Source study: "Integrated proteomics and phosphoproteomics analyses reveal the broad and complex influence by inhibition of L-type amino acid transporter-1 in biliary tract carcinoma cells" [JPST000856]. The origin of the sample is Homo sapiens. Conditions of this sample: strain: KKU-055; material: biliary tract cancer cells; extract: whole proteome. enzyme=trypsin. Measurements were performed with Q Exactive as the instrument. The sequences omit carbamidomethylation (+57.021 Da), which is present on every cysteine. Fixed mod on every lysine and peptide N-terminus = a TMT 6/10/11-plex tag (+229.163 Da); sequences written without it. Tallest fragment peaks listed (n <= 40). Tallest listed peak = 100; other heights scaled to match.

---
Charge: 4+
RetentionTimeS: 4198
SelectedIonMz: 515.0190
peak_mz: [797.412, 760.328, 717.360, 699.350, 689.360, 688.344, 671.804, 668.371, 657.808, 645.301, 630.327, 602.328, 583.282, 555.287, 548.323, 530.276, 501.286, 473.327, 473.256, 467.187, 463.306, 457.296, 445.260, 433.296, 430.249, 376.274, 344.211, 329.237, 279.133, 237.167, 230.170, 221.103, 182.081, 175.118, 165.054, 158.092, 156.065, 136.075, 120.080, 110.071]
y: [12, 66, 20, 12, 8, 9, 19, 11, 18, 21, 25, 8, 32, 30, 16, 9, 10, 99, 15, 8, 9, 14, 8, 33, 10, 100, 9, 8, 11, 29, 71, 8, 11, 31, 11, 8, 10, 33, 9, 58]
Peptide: GGEGDDPAREELEPK
Estimated confidence: 0.99
Mods: only the fixed ones; Share of listed intensity explained: 51%; Cleavages seen: 8 of 14; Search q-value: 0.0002; Protein match: Lysine-specific demethylase 5C (KDM5C, P41229); Location: 1466-1480; Measured neutral mass: 2056.047 Da
Fragment matches: 230.170 cleaved tag, 237.167 y2²⁺, 344.211 b2, 376.274 y1, 445.260 a3, 473.256 b3, 473.327 y2, 530.276 b4, 583.282 internal-PAREE, 645.301 b5, 671.804 b11²⁺, 760.328 b6